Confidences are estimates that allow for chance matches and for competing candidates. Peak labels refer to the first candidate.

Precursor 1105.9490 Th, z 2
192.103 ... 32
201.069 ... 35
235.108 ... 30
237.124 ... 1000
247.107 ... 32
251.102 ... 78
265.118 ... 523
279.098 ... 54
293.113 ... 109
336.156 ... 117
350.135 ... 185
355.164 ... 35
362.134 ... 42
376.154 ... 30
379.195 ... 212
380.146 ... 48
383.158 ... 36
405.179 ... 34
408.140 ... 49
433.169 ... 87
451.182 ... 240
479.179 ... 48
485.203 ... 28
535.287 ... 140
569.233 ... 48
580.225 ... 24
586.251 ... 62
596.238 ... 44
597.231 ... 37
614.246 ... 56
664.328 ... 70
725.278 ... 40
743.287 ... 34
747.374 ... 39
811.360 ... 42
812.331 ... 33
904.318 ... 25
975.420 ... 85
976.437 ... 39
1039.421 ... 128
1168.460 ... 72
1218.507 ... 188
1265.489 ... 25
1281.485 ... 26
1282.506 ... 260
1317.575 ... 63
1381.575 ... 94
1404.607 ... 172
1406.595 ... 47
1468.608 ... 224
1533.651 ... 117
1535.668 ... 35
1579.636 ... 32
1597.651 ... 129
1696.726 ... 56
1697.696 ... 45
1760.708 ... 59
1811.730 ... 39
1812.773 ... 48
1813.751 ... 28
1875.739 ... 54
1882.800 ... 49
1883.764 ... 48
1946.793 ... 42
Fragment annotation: 235.108 internal YA, 237.124 a2, 247.107 b2-H2O, 251.102 internal DY-CO, 265.118 b2, 279.098 internal DY, 293.113 internal YE, 336.156 b3, 350.135 internal YAD, 362.134 internal YES-H2O, 379.195 y2, 380.146 internal YES, 408.140 internal DYE, 433.169 b4-H2O, 451.182 b4, 479.179 internal ADYE, 535.287 y4, 586.251 a5, 596.238 b5-H2O, 614.246 b5, 664.328 y5, 725.278 b6-H2O, 743.287 b6, 811.360 y6, 975.420 y7-CH4SO, 1039.421 y7, 1168.460 y8, 1218.507 y9-CH4SO, 1265.489 y9-NH3, 1282.506 y9, 1317.575 y10-CH4SO, 1381.575 y10, 1404.607 y11-CH4SO, 1468.608 y11, 1533.651 y12-CH4SO, 1579.636 y12-H2O, 1597.651 y12, 1696.726 y13-CH4SO, 1760.708 y13, 1811.730 y14-CH4SO, 1875.739 y14, 1946.793 y15
ID: TYADYESVNEC[+125.0477]M[+15.9949]EGVC[+125.0477]K[+4.0251] (90%)
Observed mass: 2209.883 Da

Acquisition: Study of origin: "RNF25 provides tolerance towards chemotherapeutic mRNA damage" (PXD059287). The origin of the sample is Homo sapiens. The sample: strain: HAP1; material: cells; dose: 5 µM; time: 4 hours; extract: diGly (ubiquitin remnant) peptide enrichment. Digest: trypsin. The mass spectrometer used was Q Exactive Plus, with HCD as the fragmentation method.